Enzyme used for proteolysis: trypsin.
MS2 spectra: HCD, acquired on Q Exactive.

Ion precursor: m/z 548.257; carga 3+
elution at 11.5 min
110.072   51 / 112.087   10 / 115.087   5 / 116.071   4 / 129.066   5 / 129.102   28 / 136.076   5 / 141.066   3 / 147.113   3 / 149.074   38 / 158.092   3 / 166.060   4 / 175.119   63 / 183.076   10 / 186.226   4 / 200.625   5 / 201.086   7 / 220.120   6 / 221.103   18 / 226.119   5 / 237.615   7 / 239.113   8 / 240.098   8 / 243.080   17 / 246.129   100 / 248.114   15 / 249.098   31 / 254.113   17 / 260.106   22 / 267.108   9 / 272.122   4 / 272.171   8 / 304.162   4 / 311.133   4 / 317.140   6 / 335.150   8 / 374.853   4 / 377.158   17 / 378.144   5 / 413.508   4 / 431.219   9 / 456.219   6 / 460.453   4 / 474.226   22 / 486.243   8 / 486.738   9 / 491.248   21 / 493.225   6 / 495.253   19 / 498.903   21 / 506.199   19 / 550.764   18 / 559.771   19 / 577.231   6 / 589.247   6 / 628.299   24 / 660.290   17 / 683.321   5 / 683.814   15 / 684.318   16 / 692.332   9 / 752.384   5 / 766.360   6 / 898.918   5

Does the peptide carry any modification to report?
Yes; carbamidomethylation on C11.

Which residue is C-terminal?
R, arginine.

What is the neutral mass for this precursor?
In daltons, 1641.749, from (m/z − 1.00728) × 3.

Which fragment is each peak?
110.07 (immonium H), 112.09 (immonium R-NH3), 158.09 (y1-NH3), 175.12 (y1), 237.62 (y3-NH3++), 239.11 (internal HE-CO), 243.08 (b2-NH3), 246.13 (y3++), 249.10 (internal HE-H2O), 254.11 (b4-H2O++), 260.11 (b2), 267.11 (internal HE), 317.14 (internal C[+57.0215]R), 431.22 (y7++), 474.23 (y3-NH3), 486.24 (y8-H2O++), 486.74 (y8-NH3++), 491.25 (y3), 495.25 (y8++), 550.76 (y9-H2O++), 559.77 (y9++), 589.25 (y4-NH3), 628.30 (y10++), 660.29 (y5-NH3), 683.32 (y11-H2O++), 683.81 (y11-NH3++), 684.32 (y11-NH3++ 13C), 692.33 (y11++)

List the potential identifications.
MQQHEQALADC[+57.0215]RR [99%]

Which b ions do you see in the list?
b2.

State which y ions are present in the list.
y1, y3, y7, y8, y9, y10 and y11.

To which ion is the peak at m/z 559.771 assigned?
The ion y9++ gives the peak at m/z 559.771; it corresponds to the last 9 residues (EQALADCRR), charge 2+.